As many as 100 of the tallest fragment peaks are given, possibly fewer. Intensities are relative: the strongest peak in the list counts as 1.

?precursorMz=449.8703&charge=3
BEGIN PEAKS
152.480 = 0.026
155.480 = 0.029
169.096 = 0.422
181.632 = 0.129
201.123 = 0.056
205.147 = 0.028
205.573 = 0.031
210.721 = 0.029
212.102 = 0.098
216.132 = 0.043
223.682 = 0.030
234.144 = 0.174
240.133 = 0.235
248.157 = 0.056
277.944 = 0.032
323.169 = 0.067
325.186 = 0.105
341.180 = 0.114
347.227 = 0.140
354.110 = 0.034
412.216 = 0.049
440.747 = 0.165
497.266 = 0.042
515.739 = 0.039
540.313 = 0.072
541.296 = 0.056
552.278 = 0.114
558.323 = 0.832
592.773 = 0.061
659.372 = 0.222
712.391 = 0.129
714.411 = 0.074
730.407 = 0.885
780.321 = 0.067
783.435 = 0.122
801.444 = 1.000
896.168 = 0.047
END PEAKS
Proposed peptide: YPGHIAC[Carbamidomethyl]DGETK (good)
Mods: carbamidomethylation on C7
Monoisotopic mass: 1346.5925 Da
Precursor mass error: -2.5 ppm
Share of listed intensity explained: 4%
Bond coverage: 4 of 11
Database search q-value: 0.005
Residues the ladder does not order: P2-G3, H4-I5, A6-E10, T11-K12
Peak assignments:
mz,ion
248.157,y2
515.739,y9++
592.773,y11++
780.321,y7

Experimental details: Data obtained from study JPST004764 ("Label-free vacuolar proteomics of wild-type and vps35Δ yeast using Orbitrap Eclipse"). organism=Saccharomyces cerevisiae. Recorded for this sample: strain: BY4741; material: isolated vacuoles; genotype: vps35 deletion; time: stationary phase. The proteins underwent trypsin digestion. Instrument: Orbitrap Eclipse (fragmentation by HCD).